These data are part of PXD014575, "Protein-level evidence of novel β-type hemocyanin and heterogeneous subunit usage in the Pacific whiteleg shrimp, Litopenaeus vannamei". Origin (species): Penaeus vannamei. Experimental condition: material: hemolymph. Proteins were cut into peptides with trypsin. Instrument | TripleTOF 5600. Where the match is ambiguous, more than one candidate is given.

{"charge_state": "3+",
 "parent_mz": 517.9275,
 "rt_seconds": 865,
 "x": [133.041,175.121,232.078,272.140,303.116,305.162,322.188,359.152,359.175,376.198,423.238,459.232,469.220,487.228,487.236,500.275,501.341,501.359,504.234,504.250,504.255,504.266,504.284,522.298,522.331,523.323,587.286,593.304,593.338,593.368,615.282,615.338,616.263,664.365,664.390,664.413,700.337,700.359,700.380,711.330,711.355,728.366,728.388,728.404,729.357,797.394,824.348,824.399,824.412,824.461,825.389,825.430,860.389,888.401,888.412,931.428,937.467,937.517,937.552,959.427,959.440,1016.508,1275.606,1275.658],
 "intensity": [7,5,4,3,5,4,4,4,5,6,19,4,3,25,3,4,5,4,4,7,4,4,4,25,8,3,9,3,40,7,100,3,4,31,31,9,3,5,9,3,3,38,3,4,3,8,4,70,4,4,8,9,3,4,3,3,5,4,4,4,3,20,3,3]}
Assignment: RDSQQLC[Carbamidomethyl]AAVTFR 99%
Modifications: carbamidomethylation on C7; Chemical formula: C64H106N22O21S; Monoisotopic mass: 1550.7624 Da; Explained intensity: 52%; Bond coverage: 10 of 12; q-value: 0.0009; Protein: C-type lectin 2 (C7M84_018425, A0A3R7LT10); Taxon: Penaeus vannamei; Neutral mass: 1550.761 Da; Order taken from the database: R1-D2, S3-Q4
Identified fragments:
175.12,y(1)
232.08,int. C[Carbamidomethyl]A
272.14,b(2)
303.12,int. C[Carbamidomethyl]AA
305.16,y(2)-NH3
322.19,y(2)
423.24,y(3)
459.23,a(4)
469.22,b(4)-H2O
487.23,b(4)
504.28,y(4)-H2O
522.30,y(4)
593.34,y(5)
615.28,b(5)
664.39,y(6)
700.38,a(6)
711.33,b(6)-NH3
728.37,b(6)
824.41,y(7)
888.40,b(7)
959.44,b(8)